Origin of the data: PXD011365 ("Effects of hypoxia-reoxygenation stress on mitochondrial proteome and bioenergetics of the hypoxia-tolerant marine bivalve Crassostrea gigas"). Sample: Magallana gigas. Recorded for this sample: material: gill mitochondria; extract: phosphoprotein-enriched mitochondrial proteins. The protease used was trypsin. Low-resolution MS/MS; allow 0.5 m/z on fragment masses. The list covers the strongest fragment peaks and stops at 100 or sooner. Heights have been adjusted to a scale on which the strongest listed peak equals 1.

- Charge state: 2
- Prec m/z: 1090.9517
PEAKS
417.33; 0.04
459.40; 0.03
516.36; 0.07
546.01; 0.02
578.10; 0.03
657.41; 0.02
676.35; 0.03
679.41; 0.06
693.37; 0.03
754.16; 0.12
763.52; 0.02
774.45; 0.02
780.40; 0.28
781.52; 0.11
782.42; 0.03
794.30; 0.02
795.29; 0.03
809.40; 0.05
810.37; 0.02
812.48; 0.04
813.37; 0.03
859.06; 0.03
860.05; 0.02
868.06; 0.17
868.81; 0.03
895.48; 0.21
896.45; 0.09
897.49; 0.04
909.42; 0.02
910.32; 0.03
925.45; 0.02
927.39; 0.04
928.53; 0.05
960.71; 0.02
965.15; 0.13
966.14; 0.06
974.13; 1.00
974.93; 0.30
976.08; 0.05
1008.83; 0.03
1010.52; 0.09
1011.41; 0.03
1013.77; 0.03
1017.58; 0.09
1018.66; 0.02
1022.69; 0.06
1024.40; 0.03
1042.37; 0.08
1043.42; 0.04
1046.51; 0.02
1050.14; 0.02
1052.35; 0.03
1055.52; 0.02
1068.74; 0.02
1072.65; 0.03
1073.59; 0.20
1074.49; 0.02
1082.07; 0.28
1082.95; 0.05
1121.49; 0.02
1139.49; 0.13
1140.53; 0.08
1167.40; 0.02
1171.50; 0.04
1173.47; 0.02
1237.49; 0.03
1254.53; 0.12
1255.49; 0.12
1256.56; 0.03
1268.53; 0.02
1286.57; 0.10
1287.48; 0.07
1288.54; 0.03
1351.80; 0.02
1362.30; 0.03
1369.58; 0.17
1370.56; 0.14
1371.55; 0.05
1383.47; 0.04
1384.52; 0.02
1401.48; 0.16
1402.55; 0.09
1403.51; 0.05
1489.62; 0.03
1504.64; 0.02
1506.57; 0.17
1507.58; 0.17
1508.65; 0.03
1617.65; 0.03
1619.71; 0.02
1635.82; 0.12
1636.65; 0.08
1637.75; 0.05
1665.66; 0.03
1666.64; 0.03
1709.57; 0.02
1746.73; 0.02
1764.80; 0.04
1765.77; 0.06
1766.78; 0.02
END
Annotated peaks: y3 417.33; y4 516.36; y5 679.41; y6 780.40; y7 895.48; y8 1010.52; y9 1139.49; y10 1254.53; y11 1369.58; y12 1506.57; y12(2+) 754.16; y13 1635.82; y14(2+) 868.06; y15(2+) 925.45; y16(2+) 974.13; y17(2+) 1017.58; b7 812.48; b8 927.39; b9 1042.37; b10 1171.50; b11 1286.57; b12 1401.48; b14 1665.66; b15 1764.80; y9-18 1121.49; y10-17 1237.49; y12-17 1489.62; y13-18 1617.65; y16-18(2+) 965.15; b6-18 657.41; b7-18 794.30; b8-18 909.42; b9-18 1024.40; b11-18 1268.53; b12-18 1383.47; b15-18 1746.73; prec-18(2+) 1082.07; y6 iso1 781.52; b7 iso1 813.37; y7 iso1 896.45; y8 iso1 1011.41; b9 iso1 1043.42; y9 iso1 1140.53; y10 iso1 1255.49; b11 iso1 1287.48; y11 iso1 1370.56; b12 iso1 1402.55; y12 iso1 1507.58; y13 iso1 1636.65; b14 iso1 1666.64
Best match: FSPDVEHDDEDDTYVNQR
Confidence: secure
Precursor mass error: -1.9 ppm
Share of listed intensity explained: 72%
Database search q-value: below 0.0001
Order taken from the database: N16-R18